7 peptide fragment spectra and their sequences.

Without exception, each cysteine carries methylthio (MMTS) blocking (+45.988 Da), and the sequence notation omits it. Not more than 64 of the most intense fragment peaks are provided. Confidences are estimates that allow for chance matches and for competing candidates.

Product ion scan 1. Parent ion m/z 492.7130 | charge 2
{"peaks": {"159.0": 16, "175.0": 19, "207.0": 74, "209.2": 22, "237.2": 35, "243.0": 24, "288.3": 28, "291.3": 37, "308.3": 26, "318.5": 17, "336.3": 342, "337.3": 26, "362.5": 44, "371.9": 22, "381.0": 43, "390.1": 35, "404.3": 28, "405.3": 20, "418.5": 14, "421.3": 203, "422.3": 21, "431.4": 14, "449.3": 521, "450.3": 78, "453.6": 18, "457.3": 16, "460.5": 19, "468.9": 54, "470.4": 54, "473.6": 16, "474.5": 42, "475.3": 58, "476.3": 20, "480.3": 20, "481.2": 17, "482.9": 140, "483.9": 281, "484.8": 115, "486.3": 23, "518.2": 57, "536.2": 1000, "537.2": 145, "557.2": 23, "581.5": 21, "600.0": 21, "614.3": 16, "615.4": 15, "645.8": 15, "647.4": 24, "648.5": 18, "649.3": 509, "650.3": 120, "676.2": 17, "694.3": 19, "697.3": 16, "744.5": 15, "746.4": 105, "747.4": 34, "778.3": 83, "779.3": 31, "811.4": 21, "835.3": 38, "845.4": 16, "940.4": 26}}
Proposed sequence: CGEISSAGSK, probability 90%
Mass error: +6.3 ppm
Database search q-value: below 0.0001
Precursor neutral mass: 983.411 Da
Fragment matches: {"291.3": "y3", "649.3": "y7", "778.3": "y8", "835.3": "y9", "207.0": "b2", "336.3": "b3", "308.3": "a3", "421.3": "a4", "449.3": "y5 or b4", "536.2": "y6 or b5", "483.9": "prec-H2O(2+)", "650.3": "y7+i", "779.3": "y8+i"}

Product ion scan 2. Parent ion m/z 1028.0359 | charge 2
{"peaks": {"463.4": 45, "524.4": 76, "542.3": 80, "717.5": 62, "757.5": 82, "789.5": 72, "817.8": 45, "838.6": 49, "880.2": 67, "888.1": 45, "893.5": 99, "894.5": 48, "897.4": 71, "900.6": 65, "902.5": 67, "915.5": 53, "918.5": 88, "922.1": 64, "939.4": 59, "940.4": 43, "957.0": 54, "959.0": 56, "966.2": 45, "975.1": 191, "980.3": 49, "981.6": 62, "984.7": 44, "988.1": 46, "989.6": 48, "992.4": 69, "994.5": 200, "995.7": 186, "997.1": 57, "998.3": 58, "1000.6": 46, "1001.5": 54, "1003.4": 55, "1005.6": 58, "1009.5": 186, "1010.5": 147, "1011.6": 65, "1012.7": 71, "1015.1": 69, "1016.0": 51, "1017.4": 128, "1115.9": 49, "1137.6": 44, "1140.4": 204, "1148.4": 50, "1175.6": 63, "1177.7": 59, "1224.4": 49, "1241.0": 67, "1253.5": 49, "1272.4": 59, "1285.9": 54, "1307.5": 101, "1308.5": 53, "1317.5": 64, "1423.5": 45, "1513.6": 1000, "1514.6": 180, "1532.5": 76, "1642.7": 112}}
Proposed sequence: VVTLEPYIMEYTIENLK, probability 90%
Mass error: -3.6 ppm
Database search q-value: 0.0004
Precursor neutral mass: 2054.057 Da
Fragment matches: {"717.5": "y6", "880.2": "y7", "1009.5": "y8", "1140.4": "y9", "1253.5": "y10", "1513.6": "y12", "757.5": "y12(2+)", "1642.7": "y13", "542.3": "b5", "915.5": "b8", "1175.6": "b10", "992.4": "y8-NH3", "897.4": "b8-H2O", "1010.5": "y8+i", "1514.6": "y12+i"}

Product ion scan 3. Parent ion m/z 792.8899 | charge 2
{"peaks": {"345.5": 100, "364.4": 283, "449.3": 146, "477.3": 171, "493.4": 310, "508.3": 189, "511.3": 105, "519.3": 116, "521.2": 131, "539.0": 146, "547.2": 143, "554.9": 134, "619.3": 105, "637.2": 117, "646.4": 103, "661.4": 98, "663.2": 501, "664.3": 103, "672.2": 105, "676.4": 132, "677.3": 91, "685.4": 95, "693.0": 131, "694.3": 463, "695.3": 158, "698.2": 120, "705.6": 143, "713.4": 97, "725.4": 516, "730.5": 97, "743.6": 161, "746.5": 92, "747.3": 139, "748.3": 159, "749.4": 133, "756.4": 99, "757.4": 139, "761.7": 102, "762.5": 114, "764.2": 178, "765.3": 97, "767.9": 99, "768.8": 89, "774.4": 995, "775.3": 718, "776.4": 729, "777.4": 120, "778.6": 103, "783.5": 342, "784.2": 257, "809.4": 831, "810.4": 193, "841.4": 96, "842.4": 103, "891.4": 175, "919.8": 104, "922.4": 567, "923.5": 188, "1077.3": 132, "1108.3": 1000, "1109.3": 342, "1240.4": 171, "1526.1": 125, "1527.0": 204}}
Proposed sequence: AEYIWIDGEYGIR, probability 99%
Mass error: +2.0 ppm
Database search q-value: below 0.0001
Precursor neutral mass: 1583.765 Da
Fragment matches: {"508.3": "y4", "637.2": "y5", "694.3": "y6", "809.4": "y7", "922.4": "y8", "1108.3": "y9", "554.9": "y9(2+)", "693.0": "y11(2+)", "757.4": "y12(2+)", "477.3": "b4", "663.2": "b5", "776.4": "b6", "891.4": "b7", "1077.3": "b9", "1240.4": "b10", "619.3": "y5-H2O", "676.4": "y6-H2O", "449.3": "a4", "783.5": "prec-H2O(2+)", "664.3": "b5+i", "695.3": "y6+i", "777.4": "b6+i", "810.4": "y7+i", "923.5": "y8+i", "1109.3": "y9+i"}

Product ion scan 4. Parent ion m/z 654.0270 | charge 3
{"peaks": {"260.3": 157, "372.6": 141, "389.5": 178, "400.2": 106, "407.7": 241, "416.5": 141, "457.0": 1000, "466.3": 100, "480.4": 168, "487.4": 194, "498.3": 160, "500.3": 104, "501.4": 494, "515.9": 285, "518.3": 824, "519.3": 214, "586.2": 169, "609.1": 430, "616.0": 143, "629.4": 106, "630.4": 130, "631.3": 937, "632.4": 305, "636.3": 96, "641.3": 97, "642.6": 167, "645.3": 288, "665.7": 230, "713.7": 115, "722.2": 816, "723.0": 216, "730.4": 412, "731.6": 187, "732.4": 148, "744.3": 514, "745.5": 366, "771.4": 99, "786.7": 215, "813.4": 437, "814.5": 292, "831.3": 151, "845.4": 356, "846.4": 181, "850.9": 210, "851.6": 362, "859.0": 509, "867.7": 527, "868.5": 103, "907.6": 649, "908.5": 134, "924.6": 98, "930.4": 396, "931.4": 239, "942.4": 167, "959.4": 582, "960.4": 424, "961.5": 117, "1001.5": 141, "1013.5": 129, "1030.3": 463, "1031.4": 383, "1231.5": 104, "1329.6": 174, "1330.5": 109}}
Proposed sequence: IIGDVFVSVANDVIEELK, probability 99%
Mass error: +1.4 ppm
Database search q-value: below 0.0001
Precursor neutral mass: 1959.059 Da
Fragment matches: {"518.3": "y4", "631.3": "y5", "730.4": "y6", "845.4": "y7", "959.4": "y8", "480.4": "y8(2+)", "515.9": "y9(2+)", "609.1": "y11(2+)", "867.7": "y16(2+)", "498.3": "b5", "645.3": "b6", "744.3": "b7", "831.3": "b8", "930.4": "b9", "466.3": "b9(2+)", "1001.5": "b10", "501.4": "b10(2+)", "616.0": "b12(2+)", "1329.6": "b13", "722.2": "b14(2+)", "786.7": "b15(2+)", "850.9": "b16(2+)", "907.6": "b17(2+)", "500.3": "y4-H2O", "1013.5": "y9-NH3", "813.4": "b8-H2O", "519.3": "y4+i", "632.4": "y5+i", "731.6": "y6+i", "814.5": "b8-H2O+i", "846.4": "y7+i", "931.4": "b9+i", "960.4": "y8+i", "1330.5": "b13+i"}

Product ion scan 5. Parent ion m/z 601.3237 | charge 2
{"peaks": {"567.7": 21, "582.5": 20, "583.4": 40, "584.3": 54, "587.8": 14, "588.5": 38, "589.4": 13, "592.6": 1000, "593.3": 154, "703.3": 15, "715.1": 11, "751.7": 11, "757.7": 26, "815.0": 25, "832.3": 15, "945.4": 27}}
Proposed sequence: QKLEDEIQAK, probability 90%
Mass error: -1.8 ppm
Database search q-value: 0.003
Precursor neutral mass: 1200.633 Da
Fragment matches: {"588.5": "y5", "945.4": "y8", "592.6": "prec-H2O(2+)", "593.3": "prec-NH3(2+)", "589.4": "y5+i"}

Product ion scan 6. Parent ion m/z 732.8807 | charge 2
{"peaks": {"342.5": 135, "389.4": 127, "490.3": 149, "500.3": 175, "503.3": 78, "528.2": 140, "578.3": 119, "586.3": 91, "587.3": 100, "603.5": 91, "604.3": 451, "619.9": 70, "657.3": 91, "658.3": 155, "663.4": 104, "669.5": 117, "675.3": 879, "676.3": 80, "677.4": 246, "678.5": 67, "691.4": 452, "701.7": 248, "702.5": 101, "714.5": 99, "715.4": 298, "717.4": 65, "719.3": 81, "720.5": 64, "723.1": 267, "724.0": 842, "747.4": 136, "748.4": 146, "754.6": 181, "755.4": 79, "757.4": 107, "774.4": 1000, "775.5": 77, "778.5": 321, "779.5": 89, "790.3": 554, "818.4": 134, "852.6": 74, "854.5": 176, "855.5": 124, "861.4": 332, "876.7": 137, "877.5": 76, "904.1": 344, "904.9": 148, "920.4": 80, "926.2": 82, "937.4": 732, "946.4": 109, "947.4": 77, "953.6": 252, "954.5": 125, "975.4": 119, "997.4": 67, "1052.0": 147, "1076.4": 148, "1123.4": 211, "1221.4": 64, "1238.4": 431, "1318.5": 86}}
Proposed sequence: ILDWYVANTNQK, probability 99%
Mass error: +4.1 ppm
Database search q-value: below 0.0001
Precursor neutral mass: 1463.747 Da
Fragment matches: {"490.3": "y4", "604.3": "y5", "675.3": "y6", "774.4": "y7", "937.4": "y8", "1123.4": "y9", "1238.4": "y10", "619.9": "y10(2+)", "528.2": "b4", "691.4": "b5", "790.3": "b6", "861.4": "b7", "975.4": "b8", "1076.4": "b9", "1318.5": "b11", "586.3": "y5-H2O", "587.3": "y5-NH3", "657.3": "y6-H2O", "757.4": "y7-NH3", "920.4": "y8-NH3", "500.3": "a4", "663.4": "a5", "724.0": "prec-H2O(2+)", "775.5": "y7+i"}

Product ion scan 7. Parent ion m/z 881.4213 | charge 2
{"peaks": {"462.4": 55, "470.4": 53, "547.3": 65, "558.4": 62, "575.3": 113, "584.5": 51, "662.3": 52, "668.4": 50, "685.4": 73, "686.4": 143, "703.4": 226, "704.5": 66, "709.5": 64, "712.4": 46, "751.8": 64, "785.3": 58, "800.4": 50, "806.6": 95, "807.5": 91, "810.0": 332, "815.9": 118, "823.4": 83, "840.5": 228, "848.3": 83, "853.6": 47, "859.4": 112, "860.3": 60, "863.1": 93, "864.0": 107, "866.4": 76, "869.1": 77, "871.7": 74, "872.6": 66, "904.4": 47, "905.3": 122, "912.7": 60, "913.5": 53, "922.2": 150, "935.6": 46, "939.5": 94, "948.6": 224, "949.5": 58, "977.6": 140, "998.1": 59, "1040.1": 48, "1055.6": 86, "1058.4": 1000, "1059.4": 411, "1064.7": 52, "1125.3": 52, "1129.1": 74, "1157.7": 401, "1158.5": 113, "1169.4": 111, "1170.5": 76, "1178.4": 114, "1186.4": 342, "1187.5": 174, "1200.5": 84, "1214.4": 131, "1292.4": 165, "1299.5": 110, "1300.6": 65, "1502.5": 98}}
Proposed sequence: NICANGGFVQQNPLQI, probability 90%
Mass error: -3.3 ppm
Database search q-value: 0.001
Precursor neutral mass: 1760.828 Da
Fragment matches: {"712.4": "y6", "840.5": "y7", "939.5": "y8", "1200.5": "y11", "922.2": "b9", "1178.4": "b11", "1292.4": "b12", "1502.5": "b14", "904.4": "b9-H2O", "905.3": "b9-NH3", "823.4": "b8 or y7-NH3"}

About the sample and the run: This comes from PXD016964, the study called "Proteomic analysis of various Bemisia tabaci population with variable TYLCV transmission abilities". The sample was sourced from Bemisia tabaci. Sample details: material: whole adult insects; medium: cotton seedlings. Cleavage enzyme: trypsin. Analysis was carried out on LTQ Orbitrap Velos. Fragment tolerance: 0.5 m/z.